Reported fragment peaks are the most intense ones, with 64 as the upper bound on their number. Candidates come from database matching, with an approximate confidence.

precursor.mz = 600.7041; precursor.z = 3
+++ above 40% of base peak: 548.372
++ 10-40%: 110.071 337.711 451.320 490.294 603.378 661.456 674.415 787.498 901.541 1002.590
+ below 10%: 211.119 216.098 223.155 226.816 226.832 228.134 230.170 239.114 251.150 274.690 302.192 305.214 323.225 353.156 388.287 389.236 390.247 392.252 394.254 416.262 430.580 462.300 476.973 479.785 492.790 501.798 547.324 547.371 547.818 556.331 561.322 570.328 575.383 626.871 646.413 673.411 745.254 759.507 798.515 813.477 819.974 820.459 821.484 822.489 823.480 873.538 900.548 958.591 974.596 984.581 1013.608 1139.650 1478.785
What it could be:
#1 (tmtpro)-GQIAINTHLPK(tmtpro) 0.99
PTMs: a TMTpro tag on the N-terminus and a TMTpro tag on K11 | Chemical formula: C69[13C]14H140N18[15N]4O21 | Precursor mass error: -0.5 ppm | Share of listed intensity explained: 73% | Protein's organism: Bdellovibrio bacteriovorus | Neutral mass: 1799.090 Da | Residues whose order the peaks leave open: G1-Q2
Peak assignments: 110.071 is H immonium, 211.119 is int(TH-CO), 216.098 is int(NT), 223.155 is int(HL-CO), 228.134 is int(IN), 239.114 is int(TH), 251.150 is int(HL), 274.690 is y2++, 305.214 is tag ion, 353.156 is int(NTH), 451.320 is y1+, 462.300 is a2+, 490.294 is b2+, 548.372 is y2+, 561.322 is b8-H2O++, 570.328 is b8++, 575.383 is a3+, 603.378 is b3+, 626.871 is b9++, 661.456 is y3+, 674.415 is b4+, 759.507 is a5+, 787.498 is b5+, 798.515 is y4+, 900.548 is p++, 901.541 is b6+, 974.596 is a7+, 984.581 is b7-H2O+, 1002.590 is b7+, 1013.608 is y6+, 1139.650 is b8+

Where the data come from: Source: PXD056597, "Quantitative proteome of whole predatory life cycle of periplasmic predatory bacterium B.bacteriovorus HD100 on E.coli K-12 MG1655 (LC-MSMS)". The origin of the sample is Bdellovibrio bacteriovorus HD100. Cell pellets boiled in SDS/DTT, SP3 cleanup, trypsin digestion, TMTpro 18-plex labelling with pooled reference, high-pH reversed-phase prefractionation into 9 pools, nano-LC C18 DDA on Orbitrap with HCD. Sample conditions: strain: HD100 and K-12 MG1655; material: cell pellet; genotype: wild type; medium: Ca/HEPES buffer. The sample was digested using trypsin. Instrument of acquisition: Orbitrap Fusion Lumos.